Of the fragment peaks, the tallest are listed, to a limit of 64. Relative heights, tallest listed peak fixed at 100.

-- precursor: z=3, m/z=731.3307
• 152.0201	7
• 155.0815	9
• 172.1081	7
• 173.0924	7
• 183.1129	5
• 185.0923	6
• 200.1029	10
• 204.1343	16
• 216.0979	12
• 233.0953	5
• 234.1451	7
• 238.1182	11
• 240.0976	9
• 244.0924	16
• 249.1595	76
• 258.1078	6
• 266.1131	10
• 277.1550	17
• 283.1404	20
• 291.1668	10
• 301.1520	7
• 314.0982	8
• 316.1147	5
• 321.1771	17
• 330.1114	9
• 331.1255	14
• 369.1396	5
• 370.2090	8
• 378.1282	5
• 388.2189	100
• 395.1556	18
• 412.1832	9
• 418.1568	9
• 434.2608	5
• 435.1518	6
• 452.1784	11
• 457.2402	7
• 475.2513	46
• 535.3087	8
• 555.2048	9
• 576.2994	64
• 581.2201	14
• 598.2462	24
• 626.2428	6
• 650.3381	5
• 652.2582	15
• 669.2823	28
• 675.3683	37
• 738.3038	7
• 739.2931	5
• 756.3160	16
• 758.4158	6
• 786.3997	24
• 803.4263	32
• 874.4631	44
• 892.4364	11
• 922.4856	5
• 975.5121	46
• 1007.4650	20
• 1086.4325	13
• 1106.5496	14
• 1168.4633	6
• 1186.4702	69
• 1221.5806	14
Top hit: [Delta:H(2)C(2)]-QQEGEASSQDMTAQVTSPSGK
Match confidence: 0.80
Could also be: none close
Neutral mass: 2190.970 Da
Peak annotations: 155.08 is b(1)+ | 172.11 is int. AQ-CO | 173.09 is int. TA | 185.09 is int. SP | 200.10 is int. AQ | 204.13 is y(2)+ | 216.10 is int. SQ | 233.10 is int. MT | 240.10 is int. QE-H2O | 244.09 is int. QD | 258.11 is int. QE | 266.11 is b(2)-NH3+ | 283.14 is b(2)+ | 291.17 is y(3)+ | 301.15 is int. TAQ | 316.11 is int. EGE | 331.13 is int. SQD | 370.21 is y(4)-H2O+ | 388.22 is y(4)+ | 395.16 is b(3)-NH3+ | 412.18 is b(3)+ | 418.16 is int. SSQD | 452.18 is b(4)-NH3+ | 457.24 is y(5)-H2O+ | 475.25 is y(5)+ | 576.30 is y(6)+ | 581.22 is b(5)-NH3+ | 598.25 is b(5)+ | 652.26 is b(6)-NH3+ | 669.28 is b(6)+ | 675.37 is y(7)+ | 738.30 is b(7)-H2O+ | 739.29 is b(7)-NH3+ | 756.32 is b(7)+ | 786.40 is y(8)-NH3+ | 803.43 is y(8)+ | 874.46 is y(9)+ | 975.51 is y(10)+ | 1086.43 is b(10)+ | 1106.55 is y(11)+ | 1221.58 is y(12)+

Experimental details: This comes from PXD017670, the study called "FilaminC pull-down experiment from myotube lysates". Organisms in this study: Homo sapiens and Mus musculus. Conditions of this sample: strain: C2 myotubes; material: myotube lysate pull-down eluate (gel band). Proteins were subjected to digestion with trypsin. Instrument used: Q Exactive. These are deconvoluted peaks, so an ion of higher charge, the precursor included, can appear at its 1+ m/z.